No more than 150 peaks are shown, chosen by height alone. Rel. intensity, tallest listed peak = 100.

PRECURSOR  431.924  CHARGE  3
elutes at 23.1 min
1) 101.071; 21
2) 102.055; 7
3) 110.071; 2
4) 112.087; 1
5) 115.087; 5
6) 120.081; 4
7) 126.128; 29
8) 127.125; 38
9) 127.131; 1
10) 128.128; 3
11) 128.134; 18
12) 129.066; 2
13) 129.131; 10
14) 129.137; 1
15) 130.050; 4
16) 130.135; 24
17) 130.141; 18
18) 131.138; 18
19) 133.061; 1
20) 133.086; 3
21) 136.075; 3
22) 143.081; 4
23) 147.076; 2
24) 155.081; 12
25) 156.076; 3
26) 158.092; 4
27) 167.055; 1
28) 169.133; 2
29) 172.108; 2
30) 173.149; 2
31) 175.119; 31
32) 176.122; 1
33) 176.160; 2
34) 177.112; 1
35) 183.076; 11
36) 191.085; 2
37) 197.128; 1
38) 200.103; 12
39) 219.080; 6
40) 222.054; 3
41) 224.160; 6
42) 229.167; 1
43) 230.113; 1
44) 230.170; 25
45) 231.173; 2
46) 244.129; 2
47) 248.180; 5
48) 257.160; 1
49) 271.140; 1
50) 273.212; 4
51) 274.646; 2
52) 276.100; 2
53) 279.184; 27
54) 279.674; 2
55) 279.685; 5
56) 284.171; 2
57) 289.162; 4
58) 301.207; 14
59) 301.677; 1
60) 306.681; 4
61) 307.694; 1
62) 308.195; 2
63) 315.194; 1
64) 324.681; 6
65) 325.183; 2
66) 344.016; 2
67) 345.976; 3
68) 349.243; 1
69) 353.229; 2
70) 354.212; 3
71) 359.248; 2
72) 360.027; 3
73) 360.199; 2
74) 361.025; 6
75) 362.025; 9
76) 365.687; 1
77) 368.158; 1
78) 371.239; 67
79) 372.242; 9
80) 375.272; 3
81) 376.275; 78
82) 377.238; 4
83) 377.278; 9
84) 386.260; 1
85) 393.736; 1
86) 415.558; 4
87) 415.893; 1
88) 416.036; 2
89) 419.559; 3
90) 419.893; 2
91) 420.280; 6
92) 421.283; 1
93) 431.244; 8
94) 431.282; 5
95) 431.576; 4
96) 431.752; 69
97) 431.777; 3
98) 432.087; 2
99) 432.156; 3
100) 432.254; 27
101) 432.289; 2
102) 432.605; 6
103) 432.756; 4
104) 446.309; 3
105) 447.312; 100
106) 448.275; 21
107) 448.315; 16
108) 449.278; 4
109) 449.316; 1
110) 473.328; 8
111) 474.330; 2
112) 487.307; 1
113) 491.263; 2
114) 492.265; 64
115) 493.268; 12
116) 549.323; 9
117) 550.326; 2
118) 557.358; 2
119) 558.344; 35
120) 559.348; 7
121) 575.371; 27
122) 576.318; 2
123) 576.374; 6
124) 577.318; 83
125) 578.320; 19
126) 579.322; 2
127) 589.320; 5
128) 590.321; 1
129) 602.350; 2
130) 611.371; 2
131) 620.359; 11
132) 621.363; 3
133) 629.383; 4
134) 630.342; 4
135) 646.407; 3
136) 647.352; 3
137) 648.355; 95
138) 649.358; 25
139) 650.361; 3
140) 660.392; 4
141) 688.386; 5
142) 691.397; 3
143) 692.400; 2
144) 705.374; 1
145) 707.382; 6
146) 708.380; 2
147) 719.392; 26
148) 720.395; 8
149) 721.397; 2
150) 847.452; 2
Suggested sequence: [TMT6plex]-AFEAAQAK[TMT6plex] (0.99)
Mods: a TMT 6/10/11-plex tag on the N-terminus and a TMT 6/10/11-plex tag on K8
Formula: C53[13C]8H98N12[15N]2O16
Bond coverage: 7 of 7
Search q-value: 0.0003
Source protein: Fumarate hydratase (DQK91_19500, A0A6M4XCU9)
Observed mass: 1292.750 Da
Residues whose order the peaks leave open: none
Peaks accounted for: [(376.275, "y1"), (447.312, "y2"), (224.160, "y2++"), (575.371, "y3"), (646.407, "y4"), (301.207, "b1"), (448.275, "b2"), (577.318, "b3"), (648.355, "b4"), (719.392, "b5"), (847.452, "b6"), (359.248, "y1-NH3"), (557.358, "y3-H2O"), (558.344, "y3-NH3"), (279.674, "y3-NH3++"), (629.383, "y4-NH3"), (315.194, "y4-NH3++"), (630.342, "b4-H2O"), (273.212, "a1"), (420.280, "a2"), (549.323, "a3"), (620.359, "a4"), (691.397, "a5"), (115.087, "AA-CO internal"), (143.081, "AA internal"), (172.108, "AQ-CO internal"), (200.103, "AQ internal"), (271.140, "AAQ internal"), (101.071, "Q immonium"), (102.055, "E immonium"), (120.081, "F immonium"), (230.170, "intact tag"), (126.128, "tag reporter"), (127.125, "tag reporter"), (127.131, "tag reporter"), (128.128, "tag reporter"), (128.134, "tag reporter"), (129.131, "tag reporter"), (129.137, "tag reporter"), (130.135, "tag reporter"), (130.141, "tag reporter"), (131.138, "tag reporter"), (231.173, "intact tag isotope"), (377.278, "y1 isotope"), (421.283, "a2 isotope"), (448.315, "y2 isotope"), (449.278, "b2 isotope"), (449.316, "y2 2nd isotope"), (550.326, "a3 isotope"), (559.348, "y3-NH3 isotope"), (576.374, "y3 isotope"), (578.320, "b3 isotope"), (579.322, "b3 2nd isotope"), (621.363, "a4 isotope"), (649.358, "b4 isotope"), (650.361, "b4 2nd isotope"), (692.400, "a5 isotope"), (720.395, "b5 isotope"), (721.397, "b5 2nd isotope")]

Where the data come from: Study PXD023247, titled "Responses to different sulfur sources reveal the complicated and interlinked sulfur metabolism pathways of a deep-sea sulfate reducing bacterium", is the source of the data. The biological material was derived from Oceanidesulfovibrio marinus. Recorded for this sample: run type: fraction series; strain: CS1; material: cells. Protease: trypsin. Fragment spectra were generated by HCD and measured on Q Exactive Plus.